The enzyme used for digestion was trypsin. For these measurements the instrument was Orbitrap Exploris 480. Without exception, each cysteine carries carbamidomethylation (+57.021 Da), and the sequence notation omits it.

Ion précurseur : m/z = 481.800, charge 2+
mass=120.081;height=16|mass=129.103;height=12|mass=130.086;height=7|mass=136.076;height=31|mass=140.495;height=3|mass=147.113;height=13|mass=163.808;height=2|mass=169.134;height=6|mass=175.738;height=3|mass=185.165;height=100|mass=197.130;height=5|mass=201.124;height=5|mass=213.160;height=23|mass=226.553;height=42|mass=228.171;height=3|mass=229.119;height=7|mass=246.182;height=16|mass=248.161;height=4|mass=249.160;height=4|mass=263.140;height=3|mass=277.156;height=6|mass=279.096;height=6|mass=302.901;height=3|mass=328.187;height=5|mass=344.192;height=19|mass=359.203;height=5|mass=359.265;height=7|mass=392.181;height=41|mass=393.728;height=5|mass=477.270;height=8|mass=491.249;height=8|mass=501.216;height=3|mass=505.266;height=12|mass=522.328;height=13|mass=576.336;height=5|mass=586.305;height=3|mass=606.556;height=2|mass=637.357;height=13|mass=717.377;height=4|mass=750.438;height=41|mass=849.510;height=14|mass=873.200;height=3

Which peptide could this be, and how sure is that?
LVLDYLVK, 99%

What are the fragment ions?
185.17 = a2+ | 392.18 = internal LDY | 750.44 = y6+ | 136.08 = Imm-Y | 213.16 = b2+ | 246.18 = y2+ | 849.51 = y7+ | 637.36 = y5+ | 522.33 = y4+ | 147.11 = y1+ | 505.27 = internal LDYL | 129.10 = y1-H2O+ | 491.25 = internal VLDY | 229.12 = internal LD | 130.09 = y1-NH3+ | 359.27 = y3+ | 277.16 = internal YL | 279.10 = internal DY | 201.12 = internal LD-CO | 328.19 = internal VLD | 249.16 = internal YL-CO | 228.17 = y2-H2O+

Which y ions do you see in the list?
y1, y2, y3, y4, y5, y6 and y7.